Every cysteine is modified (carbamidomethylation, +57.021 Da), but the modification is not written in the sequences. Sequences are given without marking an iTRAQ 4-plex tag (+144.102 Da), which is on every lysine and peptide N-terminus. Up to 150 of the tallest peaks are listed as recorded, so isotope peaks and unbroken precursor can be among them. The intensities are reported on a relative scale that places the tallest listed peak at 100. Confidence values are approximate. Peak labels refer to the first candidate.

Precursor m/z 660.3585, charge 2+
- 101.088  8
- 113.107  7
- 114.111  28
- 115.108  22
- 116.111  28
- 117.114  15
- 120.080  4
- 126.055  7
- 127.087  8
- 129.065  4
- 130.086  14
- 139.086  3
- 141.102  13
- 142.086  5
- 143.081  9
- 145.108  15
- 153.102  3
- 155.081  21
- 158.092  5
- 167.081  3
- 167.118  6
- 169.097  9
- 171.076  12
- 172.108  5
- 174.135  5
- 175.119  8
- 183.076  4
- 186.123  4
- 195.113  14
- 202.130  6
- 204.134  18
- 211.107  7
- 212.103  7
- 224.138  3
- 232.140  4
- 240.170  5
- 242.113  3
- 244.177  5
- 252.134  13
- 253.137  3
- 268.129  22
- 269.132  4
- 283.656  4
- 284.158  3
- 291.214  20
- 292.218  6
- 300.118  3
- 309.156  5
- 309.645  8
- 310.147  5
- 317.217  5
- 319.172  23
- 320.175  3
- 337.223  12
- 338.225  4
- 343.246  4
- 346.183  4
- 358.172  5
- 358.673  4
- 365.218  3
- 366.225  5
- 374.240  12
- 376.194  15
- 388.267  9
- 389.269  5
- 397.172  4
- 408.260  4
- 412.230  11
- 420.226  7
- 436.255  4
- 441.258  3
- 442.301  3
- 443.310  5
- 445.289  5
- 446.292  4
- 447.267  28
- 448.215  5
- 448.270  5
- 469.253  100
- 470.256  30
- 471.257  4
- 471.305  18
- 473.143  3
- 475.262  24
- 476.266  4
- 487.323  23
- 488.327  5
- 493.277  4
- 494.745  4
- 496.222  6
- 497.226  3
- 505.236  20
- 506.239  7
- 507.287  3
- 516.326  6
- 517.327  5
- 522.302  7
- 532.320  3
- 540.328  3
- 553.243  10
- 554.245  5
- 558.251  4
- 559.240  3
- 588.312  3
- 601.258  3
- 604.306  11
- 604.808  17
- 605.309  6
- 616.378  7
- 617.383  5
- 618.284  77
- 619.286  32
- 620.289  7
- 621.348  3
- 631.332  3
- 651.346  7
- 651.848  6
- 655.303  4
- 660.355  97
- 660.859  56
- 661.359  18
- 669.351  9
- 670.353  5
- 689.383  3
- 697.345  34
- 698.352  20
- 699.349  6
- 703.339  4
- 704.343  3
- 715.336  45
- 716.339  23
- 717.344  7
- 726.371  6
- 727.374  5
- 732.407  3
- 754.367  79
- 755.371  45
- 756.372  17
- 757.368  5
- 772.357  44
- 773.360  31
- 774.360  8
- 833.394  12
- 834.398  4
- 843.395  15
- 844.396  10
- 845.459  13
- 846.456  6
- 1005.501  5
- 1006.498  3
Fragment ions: y1 175.119, y4 522.302, y5 651.346, y7 845.459, b1 232.140, b2 319.172, b3 376.194, b4 475.262, y1-NH3 158.092, a4 447.267, precursor^2 660.355, imm(F) 120.080, whole tag 145.108, reporter 114.111, reporter 115.108, reporter 116.111, reporter 117.114, b2+i 320.175, a4+i 448.270, b4+i 476.266, precursor^2+i 660.859, precursor^2+2i 661.359, y7+i 846.456
Best candidate: SSGVPPEVFTR
Confidence in the match: strong
Mass error: +1.6 ppm | Bonds covered: 7 of 10 | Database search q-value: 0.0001 | Precursor neutral mass: 1318.702 Da | Residues whose order the peaks leave open: V8-T10

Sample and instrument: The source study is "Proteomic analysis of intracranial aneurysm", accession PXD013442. Origin (species): Homo sapiens. Sample details: material: brain vessel tissue; groups in itraq mix: control and three intracranial aneurysm subgroups (pooled). Digestion of the proteins employed trypsin. How were the spectra acquired? On LTQ Orbitrap, using HCD.